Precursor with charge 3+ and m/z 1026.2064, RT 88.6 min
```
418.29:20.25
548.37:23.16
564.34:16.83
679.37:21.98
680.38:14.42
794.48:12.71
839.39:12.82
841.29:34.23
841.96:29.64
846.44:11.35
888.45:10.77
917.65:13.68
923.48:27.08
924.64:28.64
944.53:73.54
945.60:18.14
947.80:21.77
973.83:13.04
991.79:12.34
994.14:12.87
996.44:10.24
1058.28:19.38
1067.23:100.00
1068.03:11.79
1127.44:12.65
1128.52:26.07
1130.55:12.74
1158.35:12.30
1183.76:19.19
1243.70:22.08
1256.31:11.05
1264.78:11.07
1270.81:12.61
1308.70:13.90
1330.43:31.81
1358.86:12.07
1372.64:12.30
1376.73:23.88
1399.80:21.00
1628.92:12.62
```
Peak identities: {"y8": 888.45, "y10 +LE": 1130.55, "y11 +L": 1243.70, "y13 +GV": 1399.80, "y16 +GGN(deam)": 1628.92, "y18++ +HQ": 947.80, "y20+++ +AA": 679.37, "y21++ +P": 1067.23, "y26++": 1330.43, "b1 +(tmtpro)-L": 418.29, "b6": 944.53, "b9 +PAA": 1183.76, "b14++": 839.39, "b16++ +GV": 917.65, "b24++": 1358.86, "y21-H2O++": 1058.28, "b6 isotope": 945.60}
Call: (tmtpro)-LPGAWDPAAHQGGN(deam)GVLLEGELIDVSR [high, 90%]
Modified residues: a TMTpro tag on the N-terminus and deamidation on N14; Chemical formula: C130[13C]7H215N35[15N]2O43; Error: +0.8 ppm; Protein match: Arpin (ARPIN, Q7Z6K5); Residues: 20-46; Observed mass: 3075.597 Da; Order not fixed by the main ion series: P2-D6, H10-Q11, G12-N14, G15-V16, L18-E19, G20-D24, V25-R27

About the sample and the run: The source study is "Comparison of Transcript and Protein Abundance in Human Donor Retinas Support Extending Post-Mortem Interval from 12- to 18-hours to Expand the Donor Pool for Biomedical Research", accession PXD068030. The sample was sourced from Homo sapiens. Conditions of this sample: material: retina (macular punch inferior to fovea); mixed in multiplex: post-mortem interval 12 h and 18 h, 7 donors; fraction: high pH fraction 22% acetonitrile. Proteins were proteolysed with trypsin. Instrument: Orbitrap Eclipse; fragmentation: CID. Fragment m/z values are accurate only to about 0.5.